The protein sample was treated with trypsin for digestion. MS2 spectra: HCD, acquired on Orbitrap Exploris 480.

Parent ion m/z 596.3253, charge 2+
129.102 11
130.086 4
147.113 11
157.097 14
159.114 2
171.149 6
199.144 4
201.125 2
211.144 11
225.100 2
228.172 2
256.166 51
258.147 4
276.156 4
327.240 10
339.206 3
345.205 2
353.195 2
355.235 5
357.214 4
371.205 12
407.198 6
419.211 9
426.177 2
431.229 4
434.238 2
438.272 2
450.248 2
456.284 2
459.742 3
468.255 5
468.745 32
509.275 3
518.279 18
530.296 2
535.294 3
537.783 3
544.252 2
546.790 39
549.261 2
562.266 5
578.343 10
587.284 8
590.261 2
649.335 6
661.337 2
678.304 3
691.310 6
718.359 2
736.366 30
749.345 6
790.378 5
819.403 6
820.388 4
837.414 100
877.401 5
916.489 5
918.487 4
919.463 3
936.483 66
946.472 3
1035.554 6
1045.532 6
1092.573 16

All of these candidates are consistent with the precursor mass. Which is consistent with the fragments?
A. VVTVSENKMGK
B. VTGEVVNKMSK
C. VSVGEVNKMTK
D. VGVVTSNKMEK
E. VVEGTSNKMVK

Choose D, VGVVTSNKMEK. For the b and y ions, the match counts are 5 for A, 6 for B, 4 for C, 20 for D and 6 for E.

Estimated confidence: 0.99
Assigned peaks: y1 at 147.11 | y2 at 276.16 | y3 at 407.20 | y4 at 535.29 | y5 at 649.34 | y6 at 736.37 | y7 at 837.41 | y7 2+ at 419.21 | y8 at 936.48 | y8 2+ at 468.75 | y9 at 1035.55 | y9 2+ at 518.28 | y10 at 1092.57 | y10 2+ at 546.79 | b2 at 157.10 | b3 at 256.17 | b4 at 355.24 | b5 at 456.28 | b9 at 916.49 | b10 at 1045.53 | y1-NH3 at 130.09 | y2-H2O at 258.15 | y6-H2O at 718.36 | y7-H2O at 819.40 | y7-NH3 at 820.39 | y8-NH3 at 919.46 | y8-H2O 2+ at 459.74 | y9-H2O 2+ at 509.28 | y10-H2O 2+ at 537.78 | b5-H2O at 438.27 | a2 at 129.10 | a3 at 228.17 | a4 at 327.24 | int(VV-CO) at 171.15 | int(VV) at 199.14 | int(VT) at 201.13 | int(GVVT) at 357.21 | int(TSNK) at 431.23
Further peaks fit a co-eluting peptide: QWQAEDGTTR, charge 2, m/z 596.27; its peaks: y4 at 434.24 | y5 at 549.26 | y6 at 678.30 | y7 at 749.35 | y8 at 877.40